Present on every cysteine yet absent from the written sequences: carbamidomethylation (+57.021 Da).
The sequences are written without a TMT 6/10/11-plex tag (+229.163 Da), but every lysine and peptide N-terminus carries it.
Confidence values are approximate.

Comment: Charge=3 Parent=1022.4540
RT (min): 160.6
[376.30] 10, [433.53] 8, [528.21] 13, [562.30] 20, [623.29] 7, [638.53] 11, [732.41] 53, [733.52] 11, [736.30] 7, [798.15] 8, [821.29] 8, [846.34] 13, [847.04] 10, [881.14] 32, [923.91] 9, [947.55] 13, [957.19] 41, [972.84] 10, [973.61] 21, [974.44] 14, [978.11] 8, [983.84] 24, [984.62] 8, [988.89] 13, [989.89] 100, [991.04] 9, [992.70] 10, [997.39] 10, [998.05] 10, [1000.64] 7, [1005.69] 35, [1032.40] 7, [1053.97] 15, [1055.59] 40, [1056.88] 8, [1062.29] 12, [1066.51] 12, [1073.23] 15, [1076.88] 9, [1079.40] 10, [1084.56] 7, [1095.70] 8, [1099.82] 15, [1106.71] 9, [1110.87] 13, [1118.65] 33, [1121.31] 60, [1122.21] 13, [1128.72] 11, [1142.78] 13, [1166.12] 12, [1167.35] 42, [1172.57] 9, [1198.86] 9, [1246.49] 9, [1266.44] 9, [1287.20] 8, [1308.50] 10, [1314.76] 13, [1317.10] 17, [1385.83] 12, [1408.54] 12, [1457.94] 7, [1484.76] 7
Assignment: HGS[+79.9663]GADS[+79.9663]DYENTQSGDPLLGLEGK
Conf.: very low, 30%
Next best: HGS[+79.9663]GADSDY[+79.9663]ENTQSGDPLLGLEGK (very low, 15%); HGSGADS[+79.9663]DY[+79.9663]ENTQSGDPLLGLEGK (very low, 10%); HGS[+79.9663]GADSDYENT[+79.9663]QSGDPLLGLEGK (very low, 5%)
Precursor neutral mass: 3064.340 Da
Assigned peaks (best match):
376.30  y1
562.30  y3
732.41  y5
733.52  y5 isotope
736.30  b6-H3PO4
957.19  b16-H3PO4 2+
989.89  prec-H3PO4 3+
1005.69  b16 2+ or b17-H3PO4 2+
1055.59  y8
1062.29  b18-H3PO4 2+
1110.87  b18 2+
1118.65  b19-H3PO4 2+
1167.35  b19 2+
1314.76  y11
1317.10  b22 2+
1408.54  b10

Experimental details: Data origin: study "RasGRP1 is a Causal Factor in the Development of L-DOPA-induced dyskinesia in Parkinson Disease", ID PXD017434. Material from Mus musculus was analysed. Recorded for this sample: material: striatum; treatment: L-DOPA; extract: phosphopeptide enrichment (Fe-NTA). Digest: trypsin. Acquired on Orbitrap Fusion with CID. MS2 resolution: low (0.5 m/z tolerance).